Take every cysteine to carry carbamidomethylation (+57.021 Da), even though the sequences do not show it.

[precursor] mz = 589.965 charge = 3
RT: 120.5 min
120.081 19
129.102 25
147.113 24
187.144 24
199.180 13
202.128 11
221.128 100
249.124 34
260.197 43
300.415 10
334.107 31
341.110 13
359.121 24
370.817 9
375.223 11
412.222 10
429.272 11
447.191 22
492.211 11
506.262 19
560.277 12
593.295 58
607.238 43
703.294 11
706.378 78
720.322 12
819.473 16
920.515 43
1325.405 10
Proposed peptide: TFENDLQTLLSMDIK (confidence 0.99)
Matched intensity: 85%; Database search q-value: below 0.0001; Protein match: Engulfment and cell motility protein 1 (LOC113497273, A0A7E5VW33); Residues: 697-711; Organism: Trichoplusia ni; Neutral mass: 1766.873 Da; Order not fixed by the main ion series: T1-F2, E3-N4
Fragment assignments: 120.081 [F immonium] | 129.102 [y1-18] | 147.113 [y1] | 221.128 [a2] | 249.124 [b2] | 260.197 [y2] | 334.107 [int SMD] | 341.110 [int END-18] | 359.121 [int END] | 375.223 [y3] | 447.191 [int LSMD] | 492.211 [b4] | 506.262 [y4] | 593.295 [y5] | 607.238 [b5] | 703.294 [b6-17] | 706.378 [y6] | 720.322 [b6] | 819.473 [y7] | 920.515 [y8]

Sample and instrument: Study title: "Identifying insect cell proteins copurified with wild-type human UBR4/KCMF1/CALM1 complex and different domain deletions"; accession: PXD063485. Species sampled: Trichoplusia ni. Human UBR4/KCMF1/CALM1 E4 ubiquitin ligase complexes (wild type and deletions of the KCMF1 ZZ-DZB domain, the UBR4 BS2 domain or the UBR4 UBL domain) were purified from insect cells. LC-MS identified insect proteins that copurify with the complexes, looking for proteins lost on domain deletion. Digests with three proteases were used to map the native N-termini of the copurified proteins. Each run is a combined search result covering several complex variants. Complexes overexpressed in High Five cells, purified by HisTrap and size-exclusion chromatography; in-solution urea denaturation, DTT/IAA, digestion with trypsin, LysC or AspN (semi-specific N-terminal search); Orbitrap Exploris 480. Proteolysis: trypsin. Run on Orbitrap Exploris 480, fragmented with HCD.